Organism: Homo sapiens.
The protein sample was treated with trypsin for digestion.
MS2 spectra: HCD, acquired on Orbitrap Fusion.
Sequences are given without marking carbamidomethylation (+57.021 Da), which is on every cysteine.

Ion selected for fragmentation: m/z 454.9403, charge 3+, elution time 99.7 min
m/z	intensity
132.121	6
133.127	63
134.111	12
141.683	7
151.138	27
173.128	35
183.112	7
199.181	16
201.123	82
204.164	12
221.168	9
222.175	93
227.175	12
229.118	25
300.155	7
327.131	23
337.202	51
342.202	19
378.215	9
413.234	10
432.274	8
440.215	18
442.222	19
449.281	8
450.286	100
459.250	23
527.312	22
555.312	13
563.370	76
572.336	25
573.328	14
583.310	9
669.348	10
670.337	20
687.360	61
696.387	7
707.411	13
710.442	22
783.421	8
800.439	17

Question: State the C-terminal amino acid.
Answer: K, that is, lysine.

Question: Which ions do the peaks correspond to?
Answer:
| m/z | ion |
|---|---|
| 151.138 | y1 |
| 222.175 | y2 |
| 337.202 | y3 |
| 450.286 | y4 |
| 563.370 | y5 |
| 229.118 | b2 |
| 687.360 | b6 |
| 800.439 | b7 |
| 133.127 | y1-H2O |
| 134.111 | y1-NH3 |
| 204.164 | y2-H2O |
| 432.274 | y4-H2O |
| 555.312 | b5-H2O |
| 669.348 | b6-H2O |
| 670.337 | b6-NH3 |
| 783.421 | b7-NH3 |
| 201.123 | a2 |
| 199.181 | LL-CO internal |
| 227.175 | LL internal |
| 300.155 | LDA internal |
| 327.131 | PDN internal |
| 342.202 | LLD internal |
| 440.215 | PDNL internal |
| 459.250 | K(+4)PDN internal |

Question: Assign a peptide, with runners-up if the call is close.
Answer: DIK(+4)PDNLLLDAK(+4), 0.99